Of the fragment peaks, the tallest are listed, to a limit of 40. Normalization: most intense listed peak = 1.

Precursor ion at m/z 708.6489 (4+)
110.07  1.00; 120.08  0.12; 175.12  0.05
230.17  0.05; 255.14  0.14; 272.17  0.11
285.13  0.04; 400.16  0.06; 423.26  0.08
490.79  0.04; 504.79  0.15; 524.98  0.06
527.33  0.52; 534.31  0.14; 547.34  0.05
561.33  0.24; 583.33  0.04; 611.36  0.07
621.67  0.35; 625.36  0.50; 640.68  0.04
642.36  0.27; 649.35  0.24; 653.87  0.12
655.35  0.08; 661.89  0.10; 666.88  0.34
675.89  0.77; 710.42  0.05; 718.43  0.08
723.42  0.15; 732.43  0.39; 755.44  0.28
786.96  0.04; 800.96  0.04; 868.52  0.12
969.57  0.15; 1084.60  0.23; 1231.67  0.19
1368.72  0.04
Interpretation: (+229.16)-EK(+229.16)EYLQTLHFDTLLDGVVPR
How sure: 99%
Competing matches: none
PTMs: a TMT 6/10/11-plex tag on the N-terminus and a TMT 6/10/11-plex tag on K2
Monoisotopic mass: 2830.5635 Da
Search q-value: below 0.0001
Neutral mass: 2830.566 Da
Residues whose order the peaks leave open: E1-E3, G16-V18
Peak labels: 175.12 y1, 272.17 y2, 527.33 y5, 642.36 y6, 755.44 y7, 868.52 y8, 969.57 y9, 1084.60 y10, 1231.67 y11, 1368.72 y12, 423.26 b3++, 504.79 b4++, 561.33 b5++, 625.36 b6++, 675.89 b7++, 732.43 b8++, 800.96 b9++, 534.31 b9+++, 583.33 b10+++, 621.67 b11+++, 655.35 b12+++, 255.14 y2-NH3, 666.88 b7-H2O++, 723.42 b8-H2O++, 285.13 int. HF, 400.16 int. HFD, 110.07 imm. H, 120.08 imm. F, 230.17 whole tag

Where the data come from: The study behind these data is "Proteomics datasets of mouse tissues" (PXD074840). Derived from Mus musculus. Protease: trypsin. Instrument = Orbitrap Exploris 240; fragmentation = HCD.